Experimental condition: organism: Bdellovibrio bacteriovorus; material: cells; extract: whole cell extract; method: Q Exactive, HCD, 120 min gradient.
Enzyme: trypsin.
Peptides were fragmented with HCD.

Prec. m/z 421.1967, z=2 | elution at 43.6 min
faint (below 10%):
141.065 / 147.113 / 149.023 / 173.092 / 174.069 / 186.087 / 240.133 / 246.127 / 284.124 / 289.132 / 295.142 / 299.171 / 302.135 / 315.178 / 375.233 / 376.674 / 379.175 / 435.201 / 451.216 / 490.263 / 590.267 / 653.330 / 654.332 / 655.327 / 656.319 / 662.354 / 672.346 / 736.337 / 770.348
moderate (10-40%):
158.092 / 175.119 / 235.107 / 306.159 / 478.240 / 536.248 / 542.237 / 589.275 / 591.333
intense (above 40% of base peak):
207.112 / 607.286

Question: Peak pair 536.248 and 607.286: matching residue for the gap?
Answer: For a gap of 71.038, the match is alanine (A), with residue mass 71.037.

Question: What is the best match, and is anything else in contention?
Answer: AYATEMR, firm

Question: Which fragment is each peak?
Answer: 158.09 y1-NH3; 173.09 int. AT; 175.12 y1; 207.11 a2; 235.11 b2; 284.12 int. ATE-H2O; 289.13 y2-NH3; 295.14 y5-H2O++; 302.14 int. ATE; 306.16 y2; 376.67 y6-H2O++; 435.20 y3; 536.25 y4; 589.28 y5-H2O; 607.29 y5; 770.35 y6

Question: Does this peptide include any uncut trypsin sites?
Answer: No.